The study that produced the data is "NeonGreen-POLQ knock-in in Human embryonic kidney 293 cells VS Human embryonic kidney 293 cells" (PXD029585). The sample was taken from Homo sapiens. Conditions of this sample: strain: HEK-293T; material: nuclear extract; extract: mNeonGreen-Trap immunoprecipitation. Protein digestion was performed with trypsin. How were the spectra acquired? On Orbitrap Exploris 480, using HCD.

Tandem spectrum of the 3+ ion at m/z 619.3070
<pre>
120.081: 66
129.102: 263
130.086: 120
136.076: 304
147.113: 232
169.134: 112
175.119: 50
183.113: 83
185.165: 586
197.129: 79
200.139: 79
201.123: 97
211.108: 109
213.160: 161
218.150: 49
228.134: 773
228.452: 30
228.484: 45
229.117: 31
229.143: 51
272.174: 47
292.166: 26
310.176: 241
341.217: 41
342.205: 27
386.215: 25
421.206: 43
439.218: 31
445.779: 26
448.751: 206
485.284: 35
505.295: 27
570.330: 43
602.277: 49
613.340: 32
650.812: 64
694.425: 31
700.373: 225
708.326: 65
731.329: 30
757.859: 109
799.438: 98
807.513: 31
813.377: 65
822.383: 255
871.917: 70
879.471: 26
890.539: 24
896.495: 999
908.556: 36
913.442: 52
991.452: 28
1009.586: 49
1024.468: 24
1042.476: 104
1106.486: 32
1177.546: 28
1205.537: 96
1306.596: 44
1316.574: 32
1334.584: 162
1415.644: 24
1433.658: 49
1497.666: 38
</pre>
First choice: LVEVDS[Formyl]GRQIEYEYK - 85%; alternatively something unlisted - 15%
PTMs: formylation on S6
Molecular formula: C82H126N20O29
Precursor error: -0.4 ppm
Bonds covered: 10 of 14
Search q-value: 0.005
Measured neutral mass: 1854.899 Da
Ion assignments: a2 at 185.165; Y immonium at 136.076; y1-H2O at 129.102; y13 2+ at 822.383; y2 at 310.176; y1 at 147.113; b2 at 213.160; y1-NH3 at 130.086; y3-H2O 2+ at 211.108; y12 2+ at 757.859; y14 2+ at 871.917; y13-H2O 2+ at 813.377; y11 2+ at 708.326; y10 2+ at 650.812; y4 at 602.277; y3-H2O at 421.206; y3 at 439.218; y5 at 731.329; b3 at 342.205; y2-H2O at 292.166; y11 at 1415.644